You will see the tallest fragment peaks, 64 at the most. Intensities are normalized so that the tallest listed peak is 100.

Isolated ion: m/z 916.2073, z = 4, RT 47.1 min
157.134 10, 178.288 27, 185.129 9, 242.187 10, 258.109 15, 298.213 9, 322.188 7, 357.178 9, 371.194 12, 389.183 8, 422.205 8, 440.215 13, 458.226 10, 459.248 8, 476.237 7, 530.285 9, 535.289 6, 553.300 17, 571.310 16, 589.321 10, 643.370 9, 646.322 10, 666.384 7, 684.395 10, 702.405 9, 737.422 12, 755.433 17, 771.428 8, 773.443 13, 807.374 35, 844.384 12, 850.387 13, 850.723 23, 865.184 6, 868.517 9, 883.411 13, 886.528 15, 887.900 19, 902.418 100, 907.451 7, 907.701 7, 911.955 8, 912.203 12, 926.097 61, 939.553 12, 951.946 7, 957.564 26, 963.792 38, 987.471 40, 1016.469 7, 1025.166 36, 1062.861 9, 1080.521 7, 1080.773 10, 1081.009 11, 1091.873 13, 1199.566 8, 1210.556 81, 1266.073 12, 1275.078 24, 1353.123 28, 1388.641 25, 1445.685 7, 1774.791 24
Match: TSSLSILAIAGVEPYQEKPGEEYMN[Ammonia-loss]EAQLAHFR, moderate, 65%
Precursor neutral mass: 3660.800 Da
Ions assigned:
157.134 10 LA-CO internal, 178.288 27 n/a, 185.129 9 LA internal, 242.187 10 n/a, 258.109 15 b3-H2O, 298.213 9 ILA internal, 322.188 7 y2, 357.178 9 AGVE internal, 371.194 12 b4-H2O, 389.183 8 PYQ internal, 422.205 8 n/a, 440.215 13 n/a, 458.226 10 b5-H2O, 459.248 8 y3, 476.237 7 b5, 530.285 9 y4, 535.289 6 n/a, 553.300 17 n/a, 571.310 16 b6-H2O, 589.321 10 b6, 643.370 9 y5, 646.322 10 PYQEK internal, 666.384 7 n/a, 684.395 10 b7-H2O, 702.405 9 b7, 737.422 12 n/a, 755.433 17 b8-H2O, 771.428 8 y6, 773.443 13 b8, 807.374 35 y20+++, 844.384 12 n/a, 850.387 13 y21+++, 850.723 23 y21+++ isotope, 865.184 6 n/a, 868.517 9 b9-H2O, 883.411 13 y22+++, 886.528 15 b9, 887.900 19 y15++, 902.418 100 y23+++, 907.451 7 n/a, 907.701 7 n/a, 911.955 8 precursor-NH3++++, 912.203 12 precursor-NH3++++ isotope, 926.097 61 y24+++, 939.553 12 b10-H2O, 951.946 7 y16++, 957.564 26 b10, 963.792 38 y25+++, 987.471 40 y26+++, 1016.469 7 y17++, 1025.166 36 y27+++, 1062.861 9 y28+++, 1080.521 7 n/a, 1080.773 10 n/a, 1081.009 11 n/a, 1091.873 13 y29+++, 1199.566 8 y10, 1210.556 81 y20++, 1266.073 12 y21-H2O++, 1275.078 24 y21++, 1353.123 28 y23++, 1388.641 25 y24++, 1445.685 7 n/a, 1774.791 24 y15

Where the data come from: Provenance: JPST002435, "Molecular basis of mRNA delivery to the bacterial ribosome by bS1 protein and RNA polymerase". Organism(s): Escherichia coli. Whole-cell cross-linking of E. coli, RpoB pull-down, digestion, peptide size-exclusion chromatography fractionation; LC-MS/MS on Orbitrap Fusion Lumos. Experimental condition: fraction: peptide SEC fraction 6. Enzyme: trypsin. Measured on Orbitrap Fusion Lumos (HCD).